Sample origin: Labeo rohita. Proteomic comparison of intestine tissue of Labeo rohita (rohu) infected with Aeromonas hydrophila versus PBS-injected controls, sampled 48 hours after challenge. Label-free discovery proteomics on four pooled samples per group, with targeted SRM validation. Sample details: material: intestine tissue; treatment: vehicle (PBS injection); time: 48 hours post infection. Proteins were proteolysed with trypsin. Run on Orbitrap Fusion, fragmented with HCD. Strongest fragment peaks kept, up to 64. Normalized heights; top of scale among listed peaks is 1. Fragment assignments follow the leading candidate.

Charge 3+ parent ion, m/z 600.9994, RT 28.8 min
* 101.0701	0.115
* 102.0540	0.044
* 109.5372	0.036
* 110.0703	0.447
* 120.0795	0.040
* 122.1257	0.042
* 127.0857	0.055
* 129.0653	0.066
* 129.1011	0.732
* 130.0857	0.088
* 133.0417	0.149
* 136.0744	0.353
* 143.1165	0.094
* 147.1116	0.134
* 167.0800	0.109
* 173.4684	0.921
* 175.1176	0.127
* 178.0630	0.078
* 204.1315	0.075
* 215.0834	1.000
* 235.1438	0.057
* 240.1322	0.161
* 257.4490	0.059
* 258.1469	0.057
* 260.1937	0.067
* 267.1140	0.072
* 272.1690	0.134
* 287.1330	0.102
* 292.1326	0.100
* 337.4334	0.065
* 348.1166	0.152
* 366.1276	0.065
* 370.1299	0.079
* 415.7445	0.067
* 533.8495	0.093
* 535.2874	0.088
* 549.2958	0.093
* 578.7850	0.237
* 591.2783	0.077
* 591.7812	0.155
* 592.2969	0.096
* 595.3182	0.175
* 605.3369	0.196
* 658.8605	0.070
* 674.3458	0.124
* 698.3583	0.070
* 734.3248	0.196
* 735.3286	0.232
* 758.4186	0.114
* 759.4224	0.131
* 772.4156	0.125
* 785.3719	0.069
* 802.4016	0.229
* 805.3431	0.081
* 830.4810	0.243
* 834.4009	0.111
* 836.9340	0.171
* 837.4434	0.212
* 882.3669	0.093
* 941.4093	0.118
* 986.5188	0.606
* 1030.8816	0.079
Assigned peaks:
y1+ 175.12
y5+ 605.34
y7+ 830.48
y7++ 415.74
y13++ 772.42
y14++ 836.93
b2+ 258.15
b2-H2O+ 240.13
parent-NH3+++ 595.32
immonium E 102.05
immonium F 120.08
y14++ 13C 837.44
Top candidate: KEEVVEEKPKPSFVR - 0.90
PTMs: none
Chemical formula: C81H133N21O25
Cleavages seen: 5 of 14
Precursor neutral mass: 1799.976 Da